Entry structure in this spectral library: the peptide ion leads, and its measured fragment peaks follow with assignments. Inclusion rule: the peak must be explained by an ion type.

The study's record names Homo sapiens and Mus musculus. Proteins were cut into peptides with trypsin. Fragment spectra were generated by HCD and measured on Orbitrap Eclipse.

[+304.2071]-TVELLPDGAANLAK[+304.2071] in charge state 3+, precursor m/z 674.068
185.092 = 4 (PD-CO internal)
186.087 = 4 (AN internal)
200.139 = 5 (NL-CO internal)
213.087 = 16 (PD internal)
228.134 = 3 (NL internal)
244.093 = 2 (DGA internal)
270.108 = 40 (PDG internal)
299.171 = 3 (ANL internal)
305.215 = 8 (tag ion)
341.146 = 17 (PDGA internal)
406.262 = 13 (b1)
412.183 = 7 (PDGAA internal)
451.320 = 40 (y1)
477.336 = 2 (a2)
487.320 = 2 (b2-H2O)
505.331 = 14 (b2)
522.357 = 65 (y2)
526.226 = 8 (PDGAAN internal)
606.379 = 6 (a3)
634.373 = 79 (b3)
635.441 = 13 (y3)
719.462 = 10 (a4)
729.446 = 3 (b4-H2O)
732.459 = 3 (y4-NH3)
747.457 = 100 (b4)
749.484 = 12 (y4)
803.495 = 3 (y5-NH3)
820.521 = 6 (y5)
832.546 = 10 (a5)
842.530 = 4 (b5-H2O)
860.541 = 84 (b5)
1072.621 = 2 (b7)
1143.632 = 2 (y9-NH3)
1160.658 = 3 (y9)
ID confidence: high

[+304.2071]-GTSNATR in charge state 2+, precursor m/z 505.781
157.108 = 5 (y1-H2O)
158.092 = 31 (y1-NH3)
175.119 = 100 (y1)
259.140 = 17 (y2-NH3)
273.120 = 5 (SNA internal)
276.167 = 11 (y2)
305.215 = 5 (tag ion)
330.177 = 8 (y3-NH3)
347.204 = 11 (y3)
362.236 = 8 (b1)
374.167 = 7 (TSNA internal)
444.221 = 15 (y4-NH3)
461.247 = 5 (y4)
463.284 = 20 (b2)
532.305 = 10 (b3-H2O)
548.279 = 9 (y5)
550.316 = 16 (b3)
636.365 = 7 (a4)
649.326 = 5 (y6)
664.359 = 48 (b4)
707.401 = 10 (a5)
735.396 = 20 (b5)
ID confidence: high